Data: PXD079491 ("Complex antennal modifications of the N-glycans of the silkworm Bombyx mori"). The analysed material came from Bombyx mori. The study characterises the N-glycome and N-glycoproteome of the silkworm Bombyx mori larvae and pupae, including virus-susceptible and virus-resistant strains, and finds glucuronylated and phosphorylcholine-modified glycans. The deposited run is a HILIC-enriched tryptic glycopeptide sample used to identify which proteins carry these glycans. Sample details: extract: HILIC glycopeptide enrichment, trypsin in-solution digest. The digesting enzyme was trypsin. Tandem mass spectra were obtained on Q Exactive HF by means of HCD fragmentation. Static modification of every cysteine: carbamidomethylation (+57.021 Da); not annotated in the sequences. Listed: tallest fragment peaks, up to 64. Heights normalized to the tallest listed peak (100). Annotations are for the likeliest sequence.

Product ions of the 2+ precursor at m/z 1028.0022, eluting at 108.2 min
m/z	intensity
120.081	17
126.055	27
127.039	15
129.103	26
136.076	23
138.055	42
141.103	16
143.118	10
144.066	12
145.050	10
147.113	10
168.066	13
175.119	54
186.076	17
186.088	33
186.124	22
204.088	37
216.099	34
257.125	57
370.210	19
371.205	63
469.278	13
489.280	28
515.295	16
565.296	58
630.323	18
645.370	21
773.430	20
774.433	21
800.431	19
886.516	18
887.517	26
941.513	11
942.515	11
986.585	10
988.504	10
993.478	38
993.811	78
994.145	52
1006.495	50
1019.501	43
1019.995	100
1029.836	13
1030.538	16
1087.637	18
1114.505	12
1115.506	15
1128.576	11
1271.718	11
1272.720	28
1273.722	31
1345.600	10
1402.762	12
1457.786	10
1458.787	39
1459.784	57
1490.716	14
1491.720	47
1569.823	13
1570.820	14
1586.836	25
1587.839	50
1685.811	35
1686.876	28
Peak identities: 175.119 is y(1), 565.296 is y(5), 1114.505 is y(10), 371.205 is b(3), 941.513 is b(8), 1490.716 is b(13), 1019.501 is parent-NH3++, 120.081 is immonium F, 942.515 is b(8) iso1, 1019.995 is parent-NH3++ iso1, 1115.506 is y(10) iso1
Match: RVDNIITEGEFTDTTTSR
Match confidence: toss-up, 60%
Lower-ranked matches: none of these (toss-up, 40%)
Neutral mass: 2053.990 Da
Probable second peptide in the scan: GQALVQGEGQTVIQGVGTGVR/2 at m/z 1027.57, with 186.088 is b(2), 257.125 is b(3), 370.210 is b(4), 469.278 is b(5), 489.280 is y(5), 645.370 is y(7), 773.430 is y(8), 886.516 is y(9), 1271.718 is y(13)